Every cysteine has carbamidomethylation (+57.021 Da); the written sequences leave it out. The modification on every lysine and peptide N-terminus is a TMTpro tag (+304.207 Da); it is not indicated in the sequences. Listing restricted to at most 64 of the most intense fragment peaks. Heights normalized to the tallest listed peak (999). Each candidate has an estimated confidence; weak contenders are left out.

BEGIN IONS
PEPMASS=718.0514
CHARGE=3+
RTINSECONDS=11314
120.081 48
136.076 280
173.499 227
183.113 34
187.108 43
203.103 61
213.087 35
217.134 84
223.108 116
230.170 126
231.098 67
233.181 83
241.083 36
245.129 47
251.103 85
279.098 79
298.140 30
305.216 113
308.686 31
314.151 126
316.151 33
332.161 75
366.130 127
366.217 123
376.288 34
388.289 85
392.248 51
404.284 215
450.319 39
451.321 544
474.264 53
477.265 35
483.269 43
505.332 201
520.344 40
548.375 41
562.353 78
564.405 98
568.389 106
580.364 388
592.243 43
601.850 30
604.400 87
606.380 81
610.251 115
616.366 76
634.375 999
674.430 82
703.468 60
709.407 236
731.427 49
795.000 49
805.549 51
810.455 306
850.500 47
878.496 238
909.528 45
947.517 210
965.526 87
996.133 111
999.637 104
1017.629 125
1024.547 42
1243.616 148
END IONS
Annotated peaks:
y1 +K	451.321
y2 +E	580.364
y3 +E	709.407
y4 +T	810.455
y5 +V	909.528
y6 +D	1024.547
b1 +V	404.284
b2 +T	505.332
b3 +E	634.375
b4 +P	731.427
b5 +F	878.496
b6 +S	965.526
b8 +YD	1243.616
y2-H2O	562.353
b3-H2O	616.366
b6-H2O	947.517
a1	376.288
a3	606.380
a5	850.500
TE-CO internal	203.103
TE-H2O internal	213.087
PF-CO internal	217.134
SY-CO internal	223.108
TE internal	231.098
PF internal	245.129
SY internal	251.103
YD internal	279.098
DVT-H2O internal	298.140
PFS-H2O internal	314.151
DVT internal	316.151
PFS internal	332.161
SYD internal	366.130
PFSYD internal	610.251
immonium F	120.081
immonium Y	136.076
intact tag	305.216
Candidate: VTEPFSYDVTEEK
Probability correct: 0.99
Chemical formula: C85[13C]14H152N16[15N]4O32
Monoisotopic mass: 2151.1233 Da
Bonds covered: 12 of 12
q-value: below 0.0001
Source protein: Pyrin and HIN domain-containing protein 1 (Pyhin1, Q8BV49)
Residues: 242-254
Species: Mus musculus
Neutral mass: 2151.132 Da
Residues the ladder does not order: none

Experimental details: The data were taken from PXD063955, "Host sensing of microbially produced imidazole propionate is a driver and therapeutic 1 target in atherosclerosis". The sample was sourced from Mus musculus. The peptides result from digestion with trypsin. MS instrument: Orbitrap Fusion | fragmentation: HCD.